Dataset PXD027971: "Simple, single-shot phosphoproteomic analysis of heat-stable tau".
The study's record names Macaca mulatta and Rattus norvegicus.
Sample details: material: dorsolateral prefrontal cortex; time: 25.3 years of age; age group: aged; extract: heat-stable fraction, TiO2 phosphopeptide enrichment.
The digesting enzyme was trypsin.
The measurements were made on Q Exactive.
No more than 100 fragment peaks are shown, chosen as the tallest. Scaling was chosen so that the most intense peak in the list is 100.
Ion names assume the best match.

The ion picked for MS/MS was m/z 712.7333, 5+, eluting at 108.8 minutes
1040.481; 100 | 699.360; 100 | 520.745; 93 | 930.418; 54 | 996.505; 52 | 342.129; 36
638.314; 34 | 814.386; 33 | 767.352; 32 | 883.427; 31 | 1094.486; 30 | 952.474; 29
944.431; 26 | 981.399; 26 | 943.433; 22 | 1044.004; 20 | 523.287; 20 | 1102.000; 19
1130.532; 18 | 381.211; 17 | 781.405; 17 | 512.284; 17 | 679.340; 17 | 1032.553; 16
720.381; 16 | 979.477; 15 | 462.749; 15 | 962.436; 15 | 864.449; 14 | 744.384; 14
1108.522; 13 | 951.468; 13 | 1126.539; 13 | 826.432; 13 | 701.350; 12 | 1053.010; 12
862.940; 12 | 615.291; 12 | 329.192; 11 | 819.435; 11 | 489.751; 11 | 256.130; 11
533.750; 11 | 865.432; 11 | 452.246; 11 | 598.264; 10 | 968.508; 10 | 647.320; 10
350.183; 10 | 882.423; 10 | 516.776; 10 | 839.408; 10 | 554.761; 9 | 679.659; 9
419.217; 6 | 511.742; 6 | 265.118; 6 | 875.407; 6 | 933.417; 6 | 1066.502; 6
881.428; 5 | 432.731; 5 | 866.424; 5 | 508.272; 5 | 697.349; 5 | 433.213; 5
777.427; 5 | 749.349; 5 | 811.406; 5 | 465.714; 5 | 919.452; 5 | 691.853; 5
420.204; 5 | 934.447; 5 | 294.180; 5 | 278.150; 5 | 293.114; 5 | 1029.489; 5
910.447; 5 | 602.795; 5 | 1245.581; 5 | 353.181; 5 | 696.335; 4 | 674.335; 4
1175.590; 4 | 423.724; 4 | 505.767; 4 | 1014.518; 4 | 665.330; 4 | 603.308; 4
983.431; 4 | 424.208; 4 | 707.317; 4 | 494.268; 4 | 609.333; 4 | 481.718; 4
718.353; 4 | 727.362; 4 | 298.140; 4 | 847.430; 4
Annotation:
| m/z | ion |
|---|---|
| 294.180 | y_2 |
| 381.211 | y_3 |
| 452.246 | y_4 |
| 523.287 | y_5 |
| 638.314 | y_6 |
| 767.352 | y_7 |
| 930.418 | y_8 |
| 465.714 | y_8²⁺ |
| 1029.489 | y_9 |
| 1126.539 | y_10 |
| 1102.000 | y_19²⁺ |
| 707.317 | b_6 |
| 875.407 | b_8 |
| 962.436 | b_9 |
| 481.718 | b_9²⁺ |
| 1130.532 | b_11 |
| 749.349 | y_7-H2O |
| 1108.522 | y_10-H2O |
| 554.761 | y_10-H2O²⁺ |
| 1053.010 | y_19-H3PO4²⁺ |
| 512.284 | b_5-H3PO4 |
| 609.333 | b_6-H3PO4 |
| 777.427 | b_8-H3PO4 |
| 864.449 | b_9-H3PO4 |
| 944.431 | b_9-H2O |
| 432.731 | b_9-H3PO4²⁺ |
| 1032.553 | b_11-H3PO4 |
| 516.776 | b_11-H3PO4²⁺ |
| 256.130 | int PAS |
| 353.181 | int PPAS |
Sequence: AKTQT[Phospho]PPASPAPQPTEERLPSS[Phospho]PVYEDAASFK selected as M+2
Confidence in the match: about even, 50%
Runners-up: AKTQT[Phospho]PPASPAPQPTEERLPS[Phospho]SPVYEDAASFK selected as M+2 [less likely, 25%]; AKT[Phospho]QTPPASPAPQPTEERLPSS[Phospho]PVYEDAASFK selected as M+2 [less likely, 5%]
Too few site-determining ions to place the modification firmly.
Precursor neutral mass: 3558.630 Da (M+2 peak)